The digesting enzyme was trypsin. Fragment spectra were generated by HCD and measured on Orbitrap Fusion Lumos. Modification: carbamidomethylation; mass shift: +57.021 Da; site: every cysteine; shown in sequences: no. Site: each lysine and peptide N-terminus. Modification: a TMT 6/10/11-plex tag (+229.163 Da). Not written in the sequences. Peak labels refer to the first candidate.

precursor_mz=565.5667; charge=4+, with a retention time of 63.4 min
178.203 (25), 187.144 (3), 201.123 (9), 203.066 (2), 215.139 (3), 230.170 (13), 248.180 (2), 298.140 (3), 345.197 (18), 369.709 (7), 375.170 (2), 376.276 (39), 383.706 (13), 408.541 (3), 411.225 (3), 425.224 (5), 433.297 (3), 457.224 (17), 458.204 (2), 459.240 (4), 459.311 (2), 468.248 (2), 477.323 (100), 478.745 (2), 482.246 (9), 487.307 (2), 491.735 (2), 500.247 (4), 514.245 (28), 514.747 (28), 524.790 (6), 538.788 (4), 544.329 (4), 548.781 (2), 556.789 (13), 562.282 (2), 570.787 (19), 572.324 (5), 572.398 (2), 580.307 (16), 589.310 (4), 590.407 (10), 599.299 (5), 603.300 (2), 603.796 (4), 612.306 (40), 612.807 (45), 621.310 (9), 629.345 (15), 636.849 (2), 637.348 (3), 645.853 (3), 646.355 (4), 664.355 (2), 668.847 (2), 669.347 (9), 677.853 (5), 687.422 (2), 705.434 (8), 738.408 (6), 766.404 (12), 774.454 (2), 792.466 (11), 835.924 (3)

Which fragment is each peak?
mz,ion
376.28,y1 +K
477.32,y2 +T
590.41,y3 +I
705.43,y4 +D
792.47,y5 +S
345.20,b1 +N(deam)
459.24,b3 +GG
572.32,b4 +L
629.35,b5 +G
766.40,b6 +H
383.71,b6^2
457.22,b7^2 +M(ox)
514.25,b8^2 +N
570.79,b9^2 +I
621.31,b10^2 +T
677.85,b11^2 +L
459.31,y2-H2O
572.40,y3-H2O
687.42,y4-H2O
774.45,y5-H2O
612.31,b10-H2O^2
668.85,b11-H2O^2
544.33,a4
738.41,a6
187.14,int. IT-CO
201.12,int. LS
203.07,int. SD
215.14,int. IT
375.17,int. M(ox)NI
230.17,tag ion
514.75,b8^2 M+1
612.81,b10-H2O^2 M+1

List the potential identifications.
N(deam)GGLGHM(ox)NITLLSDITK
Est. probability: 0.99